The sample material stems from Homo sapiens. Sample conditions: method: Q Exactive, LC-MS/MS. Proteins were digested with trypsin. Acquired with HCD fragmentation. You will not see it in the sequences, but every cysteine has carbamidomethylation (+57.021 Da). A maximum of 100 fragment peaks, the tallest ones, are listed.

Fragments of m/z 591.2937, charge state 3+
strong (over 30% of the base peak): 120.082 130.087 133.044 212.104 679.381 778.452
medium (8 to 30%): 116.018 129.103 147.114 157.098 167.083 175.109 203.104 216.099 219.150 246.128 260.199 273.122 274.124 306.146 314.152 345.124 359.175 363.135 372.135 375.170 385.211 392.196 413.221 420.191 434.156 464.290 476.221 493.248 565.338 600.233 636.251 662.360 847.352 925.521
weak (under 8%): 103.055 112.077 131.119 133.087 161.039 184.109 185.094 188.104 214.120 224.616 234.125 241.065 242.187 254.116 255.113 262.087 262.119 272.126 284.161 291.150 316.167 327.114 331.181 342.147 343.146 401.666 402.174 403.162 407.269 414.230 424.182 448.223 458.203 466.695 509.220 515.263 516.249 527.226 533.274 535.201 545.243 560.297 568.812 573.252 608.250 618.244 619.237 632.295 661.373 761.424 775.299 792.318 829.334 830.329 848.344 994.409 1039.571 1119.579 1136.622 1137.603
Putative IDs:
* TTCLCPNFVNTGFIK | secure
PTMs: only the fixed ones; Error: +9.0 ppm; Cleavages seen: 13 of 14; Protein: Estradiol 17-beta-dehydrogenase 11 (HSD17B11, Q8NBQ5); Residues: 213-227; Neutral mass: 1770.859 Da; Order taken from the database: none
Peak assignments:
- immonium F, 120.082
- y1-H2O, 129.103
- y1-NH3, 130.087
- immonium C(cam), 133.044
- y1, 147.114
- a2, 175.109
- internal-PN-CO, 184.109
- b2-H2O, 185.094
- internal-NT-CO, 188.104
- b2, 203.104
- internal-PN, 212.104
- internal-VN, 214.120
- internal-NT, 216.099
- internal-NF-CO, 234.125
- y2-H2O, 242.187
- internal-CL-CO, 246.128
- internal-NTG-H2O, 255.113
- y2, 260.199
- internal-TC, 262.087
- internal-NF, 262.119
- internal-NTG, 273.122
- internal-CL, 274.124
- internal-TGF, 306.146
- b3-H2O, 345.124
- internal-PNF, 359.175
- b3, 363.135
- internal-CPN, 372.135
- internal-TCL, 375.170
- y3, 407.269
- internal-NTGF, 420.191
- internal-CLC, 434.156
- a4, 448.223
- y4, 464.290
- b4, 476.221
- internal-TCLC, 535.201
- y10-NH3 2+, 560.297
- y5, 565.338
- y10 2+, 568.812
- b5-H2O, 618.244
- b5, 636.251
- y6-H2O, 661.373
- y6-NH3, 662.360
- y6, 679.381
- y7-NH3, 761.424
- y7, 778.452
- b7-H2O, 829.334
- b7-NH3, 830.329
- b7, 847.352
- y8, 925.521
- b8, 994.409
- y9, 1039.571
- y10, 1136.622